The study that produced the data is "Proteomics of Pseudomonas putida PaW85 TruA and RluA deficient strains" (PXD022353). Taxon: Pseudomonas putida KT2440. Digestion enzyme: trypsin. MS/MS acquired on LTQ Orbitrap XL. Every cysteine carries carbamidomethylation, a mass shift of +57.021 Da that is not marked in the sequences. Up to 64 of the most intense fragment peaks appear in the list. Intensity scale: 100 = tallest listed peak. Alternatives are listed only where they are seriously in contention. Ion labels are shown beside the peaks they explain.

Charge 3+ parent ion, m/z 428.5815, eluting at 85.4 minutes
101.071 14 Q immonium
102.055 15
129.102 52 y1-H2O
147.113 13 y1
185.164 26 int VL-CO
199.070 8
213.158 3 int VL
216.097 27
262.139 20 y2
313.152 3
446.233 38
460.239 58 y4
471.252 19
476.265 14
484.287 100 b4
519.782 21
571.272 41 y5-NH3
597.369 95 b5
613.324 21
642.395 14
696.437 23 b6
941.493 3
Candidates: {"RVLDIVQPTDK": "secure"}
Formula: C56H98N16O18
Calculated monoisotopic mass: 1282.7245 Da
Error: -1.4 ppm
Cleavages seen: 6 of 10
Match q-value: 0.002
Measured neutral mass: 1282.723 Da
Residues whose order the peaks leave open: R1-D4, P8-T9